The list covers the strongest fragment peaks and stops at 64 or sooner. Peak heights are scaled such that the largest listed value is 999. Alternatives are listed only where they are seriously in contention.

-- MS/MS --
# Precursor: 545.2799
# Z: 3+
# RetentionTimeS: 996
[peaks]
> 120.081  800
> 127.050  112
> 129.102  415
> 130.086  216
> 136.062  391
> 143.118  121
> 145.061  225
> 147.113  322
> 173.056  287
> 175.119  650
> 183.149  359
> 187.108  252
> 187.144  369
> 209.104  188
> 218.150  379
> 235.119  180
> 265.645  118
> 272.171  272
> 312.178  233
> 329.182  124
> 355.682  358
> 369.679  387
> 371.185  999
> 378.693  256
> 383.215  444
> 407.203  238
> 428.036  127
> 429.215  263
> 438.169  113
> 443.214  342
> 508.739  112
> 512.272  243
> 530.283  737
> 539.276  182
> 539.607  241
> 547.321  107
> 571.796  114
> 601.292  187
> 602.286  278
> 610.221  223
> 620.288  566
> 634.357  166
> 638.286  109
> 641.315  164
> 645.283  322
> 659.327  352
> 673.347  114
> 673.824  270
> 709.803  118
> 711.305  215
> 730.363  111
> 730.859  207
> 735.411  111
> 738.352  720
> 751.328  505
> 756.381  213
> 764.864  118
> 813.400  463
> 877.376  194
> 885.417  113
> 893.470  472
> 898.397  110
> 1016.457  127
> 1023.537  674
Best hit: no confident match

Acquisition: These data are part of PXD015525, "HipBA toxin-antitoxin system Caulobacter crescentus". Species of origin: Caulobacter vibrioides NA1000. Cells lysed by pressure disruption, TCA/acetone protein precipitation, Lys-C/trypsin digestion, SCX fractionation, Fe-IMAC phosphopeptide enrichment; nano-LC C18 reversed phase, Q Exactive data-dependent MS/MS, positive mode. Recorded for this sample: strain: NA1000; material: cells; genotype: wild type; time: exponential phase; medium: PYE; extract: SCX fraction, IMAC phosphopeptide enrichment. Digest: trypsin. Precursors were fragmented using HCD; instrument: Q Exactive.